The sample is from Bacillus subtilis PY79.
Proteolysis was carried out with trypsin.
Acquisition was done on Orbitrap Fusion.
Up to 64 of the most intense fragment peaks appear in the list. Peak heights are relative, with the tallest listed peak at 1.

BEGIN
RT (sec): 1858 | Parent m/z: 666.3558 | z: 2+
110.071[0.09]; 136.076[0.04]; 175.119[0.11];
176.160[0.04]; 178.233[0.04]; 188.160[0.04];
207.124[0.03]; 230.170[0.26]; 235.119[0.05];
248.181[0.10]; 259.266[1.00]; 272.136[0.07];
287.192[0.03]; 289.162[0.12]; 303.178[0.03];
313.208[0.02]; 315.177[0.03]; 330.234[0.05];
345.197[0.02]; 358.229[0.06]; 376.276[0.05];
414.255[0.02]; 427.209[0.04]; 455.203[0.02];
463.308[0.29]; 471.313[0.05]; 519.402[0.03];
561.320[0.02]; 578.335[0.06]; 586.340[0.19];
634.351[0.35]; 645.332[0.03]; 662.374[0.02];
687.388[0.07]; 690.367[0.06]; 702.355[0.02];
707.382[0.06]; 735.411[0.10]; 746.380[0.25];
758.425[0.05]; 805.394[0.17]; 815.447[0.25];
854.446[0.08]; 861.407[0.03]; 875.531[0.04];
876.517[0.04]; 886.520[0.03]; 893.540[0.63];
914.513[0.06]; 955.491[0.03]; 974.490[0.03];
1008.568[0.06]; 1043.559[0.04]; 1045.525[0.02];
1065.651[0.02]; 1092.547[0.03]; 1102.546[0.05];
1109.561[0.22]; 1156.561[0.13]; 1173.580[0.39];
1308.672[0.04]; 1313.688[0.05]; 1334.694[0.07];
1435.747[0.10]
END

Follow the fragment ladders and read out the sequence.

The precursor ion at m/z 666.3558 carries charge 2+, so its neutral mass is 1330.697 Da.

Starting from water plus a proton (19.018), the y series reads from the C-terminus:
y1 175.119: +156.101 = R
y2 289.162: +114.043 = N
y(n) 645.332: +356.170 = residues left unassigned
y(n) 746.380: +101.048 = T
y(n) 861.407: +115.027 = D
y(n) 974.490: +113.083 = L/I
y(n) 1045.525: +71.035 = A
Last y -> MH+ (whole peptide): 286.18 = G with the terminal +229.16

b-ion series, N-terminus onward, starting at 1.007 (a proton):
b1 287.192: +286.185 = G with the terminal +229.16
b2 358.229: +71.037 = A
b3 471.313: +113.084 = L/I
b4 586.340: +115.027 = D
b5 687.388: +101.048 = T
b6 758.425: +71.037 = A
b7 815.447: +57.022 = G
b8 914.513: +99.066 = V
b9 1043.559: +129.046 = E
(MH+ - H2O) less the final b ion: 270.13 = a gap, perhaps N + R

The matched peptide is (tmt)-GALDTAGVENR, calculated mass 1330.704 Da. The mass differences alone cannot distinguish L from I.

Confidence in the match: very likely, 90%
Peaks accounted for: 230.170: whole tag; 746.380: y7; 815.447: b7; 586.340: b4; 289.162: y2; 175.119: y1; 687.388: b5; 272.136: y2-NH3; 358.229: b2; 914.513: b8; 330.234: a2; 758.425: b6; 471.313: b3; 1043.559: b9; 861.407: y8; 886.520: a8; 974.490: y9; 287.192: b1; 645.332: y6; 1045.525: y10